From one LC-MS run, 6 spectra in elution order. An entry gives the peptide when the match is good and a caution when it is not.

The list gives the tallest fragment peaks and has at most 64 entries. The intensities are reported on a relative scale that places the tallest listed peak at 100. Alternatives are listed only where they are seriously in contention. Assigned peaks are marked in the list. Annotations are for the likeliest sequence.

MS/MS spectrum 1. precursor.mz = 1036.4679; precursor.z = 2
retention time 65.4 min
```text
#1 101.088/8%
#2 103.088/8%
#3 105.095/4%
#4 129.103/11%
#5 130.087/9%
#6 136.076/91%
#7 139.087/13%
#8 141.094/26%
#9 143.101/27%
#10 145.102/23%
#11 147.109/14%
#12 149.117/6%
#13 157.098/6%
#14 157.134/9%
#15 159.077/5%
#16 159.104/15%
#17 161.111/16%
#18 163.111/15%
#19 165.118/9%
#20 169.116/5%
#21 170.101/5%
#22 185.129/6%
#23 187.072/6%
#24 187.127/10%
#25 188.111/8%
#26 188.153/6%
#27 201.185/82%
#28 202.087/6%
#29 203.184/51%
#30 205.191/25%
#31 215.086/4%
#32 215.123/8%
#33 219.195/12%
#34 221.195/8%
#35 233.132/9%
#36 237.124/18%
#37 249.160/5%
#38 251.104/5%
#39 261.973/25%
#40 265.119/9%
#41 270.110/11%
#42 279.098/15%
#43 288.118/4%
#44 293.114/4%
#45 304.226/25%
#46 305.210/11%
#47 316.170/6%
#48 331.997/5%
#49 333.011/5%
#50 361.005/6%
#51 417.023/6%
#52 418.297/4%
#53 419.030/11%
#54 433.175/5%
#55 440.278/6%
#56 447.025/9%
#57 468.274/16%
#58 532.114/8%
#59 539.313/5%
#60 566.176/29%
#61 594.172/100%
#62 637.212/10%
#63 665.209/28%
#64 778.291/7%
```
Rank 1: no peptide assigned

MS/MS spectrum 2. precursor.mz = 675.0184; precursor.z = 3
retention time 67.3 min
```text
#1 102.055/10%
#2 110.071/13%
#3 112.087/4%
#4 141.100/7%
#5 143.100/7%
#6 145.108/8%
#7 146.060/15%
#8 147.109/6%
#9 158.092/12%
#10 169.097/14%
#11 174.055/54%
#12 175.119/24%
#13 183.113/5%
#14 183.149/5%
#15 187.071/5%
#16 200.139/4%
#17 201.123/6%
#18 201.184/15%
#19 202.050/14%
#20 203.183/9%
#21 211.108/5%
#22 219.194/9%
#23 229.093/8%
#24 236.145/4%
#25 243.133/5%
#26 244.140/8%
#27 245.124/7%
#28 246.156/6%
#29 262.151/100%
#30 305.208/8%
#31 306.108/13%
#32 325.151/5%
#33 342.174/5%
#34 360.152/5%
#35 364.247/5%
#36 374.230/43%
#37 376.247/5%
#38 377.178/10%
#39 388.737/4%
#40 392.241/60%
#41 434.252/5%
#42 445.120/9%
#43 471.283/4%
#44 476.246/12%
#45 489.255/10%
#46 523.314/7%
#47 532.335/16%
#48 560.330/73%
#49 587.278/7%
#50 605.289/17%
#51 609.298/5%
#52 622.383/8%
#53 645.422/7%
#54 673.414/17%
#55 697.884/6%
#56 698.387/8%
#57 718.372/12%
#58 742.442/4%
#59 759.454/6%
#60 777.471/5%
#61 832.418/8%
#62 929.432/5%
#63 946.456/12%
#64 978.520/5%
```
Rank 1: not identified

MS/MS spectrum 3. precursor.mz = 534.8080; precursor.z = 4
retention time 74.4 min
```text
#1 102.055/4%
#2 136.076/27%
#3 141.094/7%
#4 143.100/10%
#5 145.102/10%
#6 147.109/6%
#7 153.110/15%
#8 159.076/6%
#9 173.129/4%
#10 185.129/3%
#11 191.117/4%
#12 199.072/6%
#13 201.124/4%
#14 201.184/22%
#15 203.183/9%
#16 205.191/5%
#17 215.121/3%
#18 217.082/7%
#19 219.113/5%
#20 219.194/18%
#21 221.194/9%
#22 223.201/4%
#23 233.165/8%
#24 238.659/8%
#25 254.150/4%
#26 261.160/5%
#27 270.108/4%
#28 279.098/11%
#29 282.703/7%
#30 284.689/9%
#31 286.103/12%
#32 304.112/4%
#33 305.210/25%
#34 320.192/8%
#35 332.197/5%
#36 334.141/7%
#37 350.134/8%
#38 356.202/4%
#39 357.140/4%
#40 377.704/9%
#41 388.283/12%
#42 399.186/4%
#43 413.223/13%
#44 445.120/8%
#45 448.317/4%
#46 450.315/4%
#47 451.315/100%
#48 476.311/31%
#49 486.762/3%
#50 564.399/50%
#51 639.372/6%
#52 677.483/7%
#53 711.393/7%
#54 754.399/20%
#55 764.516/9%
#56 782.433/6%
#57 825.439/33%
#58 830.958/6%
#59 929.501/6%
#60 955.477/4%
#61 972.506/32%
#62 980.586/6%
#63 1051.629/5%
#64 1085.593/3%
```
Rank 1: not identified

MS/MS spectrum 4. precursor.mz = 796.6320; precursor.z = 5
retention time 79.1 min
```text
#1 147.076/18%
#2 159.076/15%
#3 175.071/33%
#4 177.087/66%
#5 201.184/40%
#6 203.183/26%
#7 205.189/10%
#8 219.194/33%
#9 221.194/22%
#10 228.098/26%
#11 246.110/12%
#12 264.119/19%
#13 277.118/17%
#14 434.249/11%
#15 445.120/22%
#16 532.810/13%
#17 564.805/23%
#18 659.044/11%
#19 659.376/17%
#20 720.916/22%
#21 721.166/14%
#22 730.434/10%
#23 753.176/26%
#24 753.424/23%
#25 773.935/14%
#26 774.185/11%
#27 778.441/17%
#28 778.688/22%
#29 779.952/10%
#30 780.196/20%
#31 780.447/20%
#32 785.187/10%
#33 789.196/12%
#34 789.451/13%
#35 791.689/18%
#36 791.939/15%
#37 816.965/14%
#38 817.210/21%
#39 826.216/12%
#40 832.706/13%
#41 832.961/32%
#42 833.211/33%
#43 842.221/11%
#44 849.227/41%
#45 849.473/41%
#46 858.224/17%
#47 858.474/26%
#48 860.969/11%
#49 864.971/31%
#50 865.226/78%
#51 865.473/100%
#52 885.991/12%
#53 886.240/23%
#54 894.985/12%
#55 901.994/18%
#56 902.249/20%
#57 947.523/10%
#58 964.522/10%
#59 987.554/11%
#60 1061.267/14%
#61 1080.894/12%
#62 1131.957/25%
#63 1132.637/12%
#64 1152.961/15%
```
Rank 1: no peptide assigned

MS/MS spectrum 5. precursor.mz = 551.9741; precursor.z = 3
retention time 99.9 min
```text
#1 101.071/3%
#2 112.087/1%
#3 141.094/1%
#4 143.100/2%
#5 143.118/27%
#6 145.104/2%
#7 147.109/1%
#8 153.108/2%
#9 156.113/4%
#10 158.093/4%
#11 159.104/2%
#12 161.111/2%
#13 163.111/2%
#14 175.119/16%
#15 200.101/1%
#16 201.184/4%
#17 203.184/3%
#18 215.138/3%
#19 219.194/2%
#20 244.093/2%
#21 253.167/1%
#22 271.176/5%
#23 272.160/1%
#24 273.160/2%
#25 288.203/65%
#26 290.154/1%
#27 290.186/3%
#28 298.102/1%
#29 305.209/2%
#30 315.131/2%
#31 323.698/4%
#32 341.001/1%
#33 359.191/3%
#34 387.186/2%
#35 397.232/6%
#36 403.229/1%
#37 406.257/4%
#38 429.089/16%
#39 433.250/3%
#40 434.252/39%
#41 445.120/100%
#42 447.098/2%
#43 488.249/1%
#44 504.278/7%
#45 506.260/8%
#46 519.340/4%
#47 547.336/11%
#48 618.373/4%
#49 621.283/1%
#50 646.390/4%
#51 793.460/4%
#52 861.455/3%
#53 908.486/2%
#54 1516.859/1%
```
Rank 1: no reliable match

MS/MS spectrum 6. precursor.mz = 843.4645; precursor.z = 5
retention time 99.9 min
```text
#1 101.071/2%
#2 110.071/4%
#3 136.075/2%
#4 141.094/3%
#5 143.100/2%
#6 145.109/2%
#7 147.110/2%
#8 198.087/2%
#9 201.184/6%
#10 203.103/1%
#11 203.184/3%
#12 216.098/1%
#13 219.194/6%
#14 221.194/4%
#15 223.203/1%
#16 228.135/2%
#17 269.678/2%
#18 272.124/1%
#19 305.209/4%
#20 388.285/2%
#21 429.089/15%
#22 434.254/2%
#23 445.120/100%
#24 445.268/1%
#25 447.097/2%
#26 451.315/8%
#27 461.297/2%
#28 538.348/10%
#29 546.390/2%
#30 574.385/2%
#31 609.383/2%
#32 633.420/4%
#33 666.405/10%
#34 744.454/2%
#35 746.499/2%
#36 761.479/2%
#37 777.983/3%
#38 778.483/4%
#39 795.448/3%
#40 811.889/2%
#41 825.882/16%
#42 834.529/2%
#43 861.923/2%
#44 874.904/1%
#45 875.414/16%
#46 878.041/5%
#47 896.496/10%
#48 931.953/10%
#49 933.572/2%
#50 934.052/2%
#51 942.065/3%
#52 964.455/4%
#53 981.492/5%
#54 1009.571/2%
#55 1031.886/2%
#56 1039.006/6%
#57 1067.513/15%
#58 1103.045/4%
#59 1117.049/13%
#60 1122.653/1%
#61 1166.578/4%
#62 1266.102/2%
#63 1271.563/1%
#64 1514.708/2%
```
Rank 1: no reliable match

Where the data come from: Derived from Rattus rattus. Sample details: material: INS-1E insulinoma cells; strain: INS-1E. Proteolysis: trypsin. MS2 spectra: HCD, acquired on LTQ Orbitrap Velos.